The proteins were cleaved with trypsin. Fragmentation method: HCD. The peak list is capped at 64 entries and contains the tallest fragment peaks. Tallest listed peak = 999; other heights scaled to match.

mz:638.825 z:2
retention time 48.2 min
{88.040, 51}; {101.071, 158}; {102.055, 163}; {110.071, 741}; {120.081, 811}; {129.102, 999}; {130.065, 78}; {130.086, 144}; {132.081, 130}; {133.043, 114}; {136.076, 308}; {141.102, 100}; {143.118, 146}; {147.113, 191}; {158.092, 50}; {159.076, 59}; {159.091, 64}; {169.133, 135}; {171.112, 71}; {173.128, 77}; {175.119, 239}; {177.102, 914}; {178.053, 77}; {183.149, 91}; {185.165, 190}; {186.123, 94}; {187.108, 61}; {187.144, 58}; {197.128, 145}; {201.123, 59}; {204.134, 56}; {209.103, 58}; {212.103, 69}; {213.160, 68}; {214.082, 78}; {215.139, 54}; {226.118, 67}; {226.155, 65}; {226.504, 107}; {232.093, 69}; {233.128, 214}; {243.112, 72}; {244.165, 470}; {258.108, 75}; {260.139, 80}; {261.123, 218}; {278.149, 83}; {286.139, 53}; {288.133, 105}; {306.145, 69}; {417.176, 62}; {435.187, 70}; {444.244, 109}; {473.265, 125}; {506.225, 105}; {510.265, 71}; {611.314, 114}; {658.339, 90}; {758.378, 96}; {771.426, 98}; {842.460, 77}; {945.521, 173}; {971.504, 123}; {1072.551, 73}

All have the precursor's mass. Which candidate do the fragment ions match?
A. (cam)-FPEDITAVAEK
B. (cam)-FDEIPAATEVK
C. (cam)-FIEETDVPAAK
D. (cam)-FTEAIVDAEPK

Chosen: D ((cam)-FTEAIVDAEPK).

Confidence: good
Annotated peaks: 88.040 = Imm-D, 102.055 = Imm-E, 120.081 = Imm-F, 129.102 = y1-H2O, 130.086 = y1-NH3, 147.113 = y1, 177.102 = a1, 226.155 = y2-H2O, 244.165 = y2, 278.149 = a2, 286.139 = internal VDA, 288.133 = b2-H2O, 306.145 = b2, 417.176 = b3-H2O, 435.187 = b3, 444.244 = y4, 506.225 = b4, 658.339 = y6, 771.426 = y7, 842.460 = y8, 971.504 = y9, 1072.551 = y10